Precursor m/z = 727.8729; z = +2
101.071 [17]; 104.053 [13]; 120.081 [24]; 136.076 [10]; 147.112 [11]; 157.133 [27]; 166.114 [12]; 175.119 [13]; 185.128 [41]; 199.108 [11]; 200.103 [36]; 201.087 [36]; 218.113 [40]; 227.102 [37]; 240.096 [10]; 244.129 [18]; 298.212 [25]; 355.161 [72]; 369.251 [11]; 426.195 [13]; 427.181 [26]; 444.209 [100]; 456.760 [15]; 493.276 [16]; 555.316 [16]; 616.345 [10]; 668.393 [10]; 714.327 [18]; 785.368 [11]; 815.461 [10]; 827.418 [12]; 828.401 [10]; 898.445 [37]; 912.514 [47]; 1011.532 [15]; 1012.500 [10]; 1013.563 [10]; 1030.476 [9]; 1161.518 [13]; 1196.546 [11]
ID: AILAGELDDLPEQA [99%]
PTMs: none | Elemental formula: C63H103N15O24 | Theoretical neutral mass: 1453.7300 Da | Error: +0.8 ppm | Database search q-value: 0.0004 | Species: Synechocystis sp. | Precursor neutral mass: 1453.731 Da | Termini: one end was not made by the enzyme
Peak assignments: imm Q (101.071), a2 (157.133), b2 (185.128), PE-CO internal (199.108), y2-H2O (200.103), y2-NH3 (201.087), y2 (218.113), PE internal (227.102), b3 (298.212), PEQ internal (355.161), b4 (369.251), y4-H2O (426.195), y4-NH3 (427.181), y4 (444.209), b6 (555.316), b7 (668.393), b9 (898.445), b10 (1011.532)

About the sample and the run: Biological source: Synechocystis sp. PCC 6803 substr. GT-S. The study aims to model the structure of the cyanobacterial phycobilisome core and its coupling to the photosystems. Isolated phycobilisome core preparations were cross-linked with an isotope-coded cross-linker, and the cross-links were identified by mass spectrometry. The cross-link restraints were combined with homology modeling. Experimental condition: treatment: BS3 chemical cross-linking. Proteins were cut into peptides with trypsin. These spectra were measured on Q Exactive HF.